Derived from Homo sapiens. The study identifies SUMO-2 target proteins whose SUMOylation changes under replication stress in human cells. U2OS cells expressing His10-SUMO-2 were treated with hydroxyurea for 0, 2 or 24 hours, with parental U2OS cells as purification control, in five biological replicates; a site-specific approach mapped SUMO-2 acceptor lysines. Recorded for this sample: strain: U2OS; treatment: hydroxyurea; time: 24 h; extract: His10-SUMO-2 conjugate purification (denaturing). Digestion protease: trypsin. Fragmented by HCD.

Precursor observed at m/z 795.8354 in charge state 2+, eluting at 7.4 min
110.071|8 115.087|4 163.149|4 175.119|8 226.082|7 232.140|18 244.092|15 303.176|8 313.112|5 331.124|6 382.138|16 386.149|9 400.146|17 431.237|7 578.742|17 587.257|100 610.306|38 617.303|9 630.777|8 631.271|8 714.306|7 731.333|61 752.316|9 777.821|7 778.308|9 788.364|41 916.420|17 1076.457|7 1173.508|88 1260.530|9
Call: ENSSPC[+57.0215]QGNGEQAGR (prob. 0.99)
Precursor error: +4.6 ppm
Protein: BEN domain-containing protein 3 (BEND3, Q5T5X7)
Protein positions: 90-104
Organism: Homo sapiens
Peaks accounted for:
175.119: y(1)+
232.140: y(2)+
303.176: y(3)+
431.237: y(4)+
617.303: y(6)+
731.333: y(7)+
788.364: y(8)+
916.420: y(9)+
1076.457: y(10)+
1173.508: y(11)+
587.257: y(11)++
1260.530: y(12)+
630.777: y(12)++
244.092: b(2)+
331.124: b(3)+
714.306: y(7)-NH3+
578.742: y(11)-NH3++
226.082: b(2)-H2O+
313.112: b(3)-H2O+
400.146: b(4)-H2O+
386.149: PC[+57.0215]Q internal